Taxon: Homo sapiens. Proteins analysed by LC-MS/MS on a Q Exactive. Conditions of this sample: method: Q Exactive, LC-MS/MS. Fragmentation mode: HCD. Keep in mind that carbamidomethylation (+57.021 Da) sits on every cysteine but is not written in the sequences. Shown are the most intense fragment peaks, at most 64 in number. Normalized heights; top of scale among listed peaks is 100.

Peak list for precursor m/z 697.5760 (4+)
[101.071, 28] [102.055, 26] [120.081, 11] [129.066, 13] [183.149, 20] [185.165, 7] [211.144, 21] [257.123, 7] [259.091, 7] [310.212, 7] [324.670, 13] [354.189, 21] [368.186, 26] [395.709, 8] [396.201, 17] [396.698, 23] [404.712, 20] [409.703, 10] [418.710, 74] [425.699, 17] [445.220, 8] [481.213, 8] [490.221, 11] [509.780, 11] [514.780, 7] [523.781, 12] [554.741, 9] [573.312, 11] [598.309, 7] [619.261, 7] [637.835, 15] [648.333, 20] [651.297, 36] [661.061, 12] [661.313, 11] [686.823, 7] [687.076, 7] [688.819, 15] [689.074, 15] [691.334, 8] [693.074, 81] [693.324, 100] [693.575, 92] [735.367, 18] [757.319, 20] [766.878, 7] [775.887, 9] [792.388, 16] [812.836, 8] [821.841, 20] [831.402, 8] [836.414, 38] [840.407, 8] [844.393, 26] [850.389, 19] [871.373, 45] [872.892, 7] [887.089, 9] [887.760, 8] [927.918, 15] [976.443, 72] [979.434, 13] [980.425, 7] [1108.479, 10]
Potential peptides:
  GAQANRHTPLVEFEEEESDKRESE, probability 99%
Formula: C115H179N35O46 | Calculated monoisotopic mass: 2786.2743 Da | Error: +0.2 ppm | Backbone bonds with an ion: 14 of 23
Ion assignments: [(648.333, "y5"), (324.670, "y5++"), (850.389, "y7 +SD"), (425.699, "y7++"), (979.434, "y8 +E"), (490.221, "y8++"), (1108.479, "y9 +E"), (554.741, "y9++"), (619.261, "y10++ +E"), (757.319, "y12++ +FE"), (821.841, "y13++ +E"), (871.373, "y14++ +V"), (927.918, "y15++ +L"), (976.443, "y16++ +P"), (651.297, "y16+++"), (844.393, "y21+++"), (887.089, "y22+++ +Q"), (129.066, "b2 +GA"), (257.123, "b3 +Q"), (598.309, "b6 +ANR"), (735.367, "b7 +H"), (368.186, "b7++"), (836.414, "b8 +T"), (418.710, "b8++"), (523.781, "b10++ +PL"), (573.312, "b11++ +V"), (637.835, "b12++ +E"), (775.887, "b14++ +FE"), (840.407, "b15++ +E"), (481.213, "y8-H2O++"), (812.836, "y13-H2O++"), (409.703, "b8-H2O++"), (766.878, "b14-H2O++"), (831.402, "b15-H2O++"), (101.071, "a2"), (693.074, "p-H2O++++"), (693.324, "p-NH3++++"), (183.149, "internal-PL-CO"), (211.144, "internal-PL"), (259.091, "internal-EE"), (310.212, "internal-PLV"), (102.055, "immonium E"), (120.081, "immonium F"), (693.575, "p-NH3++++ iso1")]